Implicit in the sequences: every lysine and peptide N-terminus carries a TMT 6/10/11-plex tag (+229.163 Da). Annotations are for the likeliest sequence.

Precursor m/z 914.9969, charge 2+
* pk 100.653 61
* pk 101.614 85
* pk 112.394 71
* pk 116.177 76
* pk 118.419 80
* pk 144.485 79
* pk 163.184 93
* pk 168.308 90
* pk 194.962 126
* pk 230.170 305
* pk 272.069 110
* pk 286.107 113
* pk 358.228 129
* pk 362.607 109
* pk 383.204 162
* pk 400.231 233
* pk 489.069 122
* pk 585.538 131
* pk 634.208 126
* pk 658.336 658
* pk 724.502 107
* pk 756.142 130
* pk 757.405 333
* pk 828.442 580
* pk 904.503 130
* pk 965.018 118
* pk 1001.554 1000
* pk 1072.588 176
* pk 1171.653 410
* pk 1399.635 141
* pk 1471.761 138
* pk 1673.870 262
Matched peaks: 400.231 is y3, 904.503 is y8, 1001.554 is y9, 1072.588 is y10, 1171.653 is y11, 1471.761 is y14, 358.228 is b1, 658.336 is b4, 757.405 is b5, 828.442 is b6, 383.204 is y3-NH3, 230.170 is tag ion
Best hit: QGQDVAPPPNPVPQR, probable
Modifications: only the fixed ones | Chemical formula: C77[13C]4H130N23[15N]O24 | Theoretical neutral mass: 1827.9794 Da | Share of listed intensity explained: 66% | Precursor neutral mass: 1827.979 Da

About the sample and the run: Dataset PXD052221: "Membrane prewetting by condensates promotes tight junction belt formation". Sample from Canis lupus familiaris. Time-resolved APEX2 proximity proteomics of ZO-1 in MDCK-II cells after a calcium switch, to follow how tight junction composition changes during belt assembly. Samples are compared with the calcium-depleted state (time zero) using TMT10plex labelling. Recorded for this sample: strain: MDCK-II. Proteins were digested with trypsin. Source instrument: Orbitrap Fusion Lumos.